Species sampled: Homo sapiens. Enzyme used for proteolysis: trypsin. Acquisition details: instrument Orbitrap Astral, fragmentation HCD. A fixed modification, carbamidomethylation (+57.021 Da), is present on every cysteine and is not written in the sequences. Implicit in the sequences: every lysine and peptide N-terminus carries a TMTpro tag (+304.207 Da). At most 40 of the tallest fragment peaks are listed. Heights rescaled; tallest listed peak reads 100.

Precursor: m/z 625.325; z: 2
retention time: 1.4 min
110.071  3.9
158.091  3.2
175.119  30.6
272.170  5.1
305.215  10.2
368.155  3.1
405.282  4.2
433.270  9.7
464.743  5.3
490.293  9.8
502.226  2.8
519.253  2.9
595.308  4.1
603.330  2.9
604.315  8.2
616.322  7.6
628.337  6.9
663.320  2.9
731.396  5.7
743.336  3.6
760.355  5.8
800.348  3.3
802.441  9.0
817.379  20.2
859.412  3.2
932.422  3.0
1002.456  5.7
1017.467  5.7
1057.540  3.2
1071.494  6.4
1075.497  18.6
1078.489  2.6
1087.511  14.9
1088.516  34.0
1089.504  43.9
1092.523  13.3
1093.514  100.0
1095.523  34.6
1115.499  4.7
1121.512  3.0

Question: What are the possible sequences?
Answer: QGPSGASGER (very high)

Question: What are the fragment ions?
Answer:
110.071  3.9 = unknown
158.091  3.2 = y1-NH3
175.119  30.6 = y1
272.170  5.1 = unknown
305.215  10.2 = whole tag
368.155  3.1 = unknown
405.282  4.2 = a1
433.270  9.7 = b1
464.743  5.3 = unknown
490.293  9.8 = b2
502.226  2.8 = y5-NH3
519.253  2.9 = y5
595.308  4.1 = unknown
603.330  2.9 = unknown
604.315  8.2 = unknown
616.322  7.6 = p-H2O++
628.337  6.9 = unknown
663.320  2.9 = unknown
731.396  5.7 = b5
743.336  3.6 = y8-NH3
760.355  5.8 = y8
800.348  3.3 = y9-NH3
802.441  9.0 = b6
817.379  20.2 = y9
859.412  3.2 = unknown
932.422  3.0 = unknown
1002.456  5.7 = unknown
1017.467  5.7 = unknown
1057.540  3.2 = b9-H2O
1071.494  6.4 = unknown
1075.497  18.6 = unknown
1078.489  2.6 = unknown
1087.511  14.9 = unknown
1088.516  34.0 = unknown
1089.504  43.9 = unknown
1092.523  13.3 = unknown
1093.514  100.0 = unknown
1095.523  34.6 = unknown
1115.499  4.7 = unknown
1121.512  3.0 = unknown

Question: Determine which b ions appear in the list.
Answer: b1, b2, b5 and b6.

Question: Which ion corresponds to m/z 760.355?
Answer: Ion: y8. m/z: 760.355. Corresponds to the last 8 residues (PSGASGER), charge 1+.

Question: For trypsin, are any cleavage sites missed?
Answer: No missed sites.